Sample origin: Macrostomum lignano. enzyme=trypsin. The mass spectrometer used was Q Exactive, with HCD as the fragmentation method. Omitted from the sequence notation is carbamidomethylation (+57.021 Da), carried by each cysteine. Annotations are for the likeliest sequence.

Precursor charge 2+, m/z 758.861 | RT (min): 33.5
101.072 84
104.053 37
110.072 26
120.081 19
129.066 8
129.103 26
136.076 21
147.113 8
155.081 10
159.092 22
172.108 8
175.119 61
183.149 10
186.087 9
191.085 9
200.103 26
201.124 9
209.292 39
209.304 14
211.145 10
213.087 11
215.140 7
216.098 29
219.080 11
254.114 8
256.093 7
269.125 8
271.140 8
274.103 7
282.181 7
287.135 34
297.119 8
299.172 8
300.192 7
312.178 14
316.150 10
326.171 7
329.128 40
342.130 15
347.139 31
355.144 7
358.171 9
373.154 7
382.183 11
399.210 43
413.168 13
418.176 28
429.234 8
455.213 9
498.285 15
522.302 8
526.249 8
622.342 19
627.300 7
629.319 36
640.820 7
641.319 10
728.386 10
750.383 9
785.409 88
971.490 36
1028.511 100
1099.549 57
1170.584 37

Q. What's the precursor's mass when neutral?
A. 1515.707 Da, obtained as 2 × (m/z − 1.00728).

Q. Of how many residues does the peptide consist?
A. Number of residues: 14.

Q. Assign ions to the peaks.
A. 175.12 (y1), 312.18 (y2), 399.21 (y3), 629.32 (y5), 728.39 (y6), 785.41 (y7), 971.49 (y8), 1028.51 (y9), 1099.55 (y10), 1170.58 (y11), 219.08 (b2), 347.14 (b3), 418.18 (b4), 382.18 (y3-NH3), 640.82 (y12-H2O 2+), 329.13 (b3-H2O), 191.09 (a2), 129.07 (internal AG), 172.11 (internal QA-CO), 200.10 (internal QA), 216.10 (internal SQ), 269.13 (internal SQA-H2O), 271.14 (internal QAA), 287.14 (internal SQA), 358.17 (internal SQAA), 101.07 (Q immonium), 104.05 (M immonium), 110.07 (H immonium), 159.09 (W immonium), 641.32 (y12-H2O 2+ iso1)

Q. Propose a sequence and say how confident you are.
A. MSQAAGWGVMVSHR
Chance of being right: 0.99
Alternative assignments: none close